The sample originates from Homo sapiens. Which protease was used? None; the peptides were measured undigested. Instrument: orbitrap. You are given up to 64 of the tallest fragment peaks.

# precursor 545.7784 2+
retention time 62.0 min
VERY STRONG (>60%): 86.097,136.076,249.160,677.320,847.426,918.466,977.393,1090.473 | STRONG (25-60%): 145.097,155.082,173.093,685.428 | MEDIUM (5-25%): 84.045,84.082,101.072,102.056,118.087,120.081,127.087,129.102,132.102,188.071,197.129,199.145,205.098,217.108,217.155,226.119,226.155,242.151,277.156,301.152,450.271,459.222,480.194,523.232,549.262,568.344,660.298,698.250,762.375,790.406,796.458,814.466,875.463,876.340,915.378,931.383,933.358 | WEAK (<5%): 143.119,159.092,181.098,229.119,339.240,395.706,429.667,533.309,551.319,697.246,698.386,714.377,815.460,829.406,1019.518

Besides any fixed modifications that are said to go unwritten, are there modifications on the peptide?
The answer is no.

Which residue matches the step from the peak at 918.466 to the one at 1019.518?
The gap is 101.052, which matches threonine (T), residue mass 101.048.

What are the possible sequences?
ATAGLQRMGW [almost certain]

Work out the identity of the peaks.
immonium Q-NH3 (84.045), immonium L/I (86.097), immonium Q (101.072), a(2) (145.097), b(2)-H2O (155.082), immonium W (159.092), b(2) (173.093), y(1) (205.098), b(3)-H2O (226.119), internal LQ (242.151), b(4) (301.152), y(6)++ (395.706), y(4) (549.262), y(5)-NH3 (660.298), y(5) (677.320), y(6) (790.406), y(7) (847.426), y(8) (918.466), y(9) (1019.518)

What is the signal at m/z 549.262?
At m/z 549.262 the ion is y(4), which denotes the last 4 residues (RMGW), charge 1+.

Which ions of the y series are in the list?
y1, y4, y5, y6, y7, y8 and y9.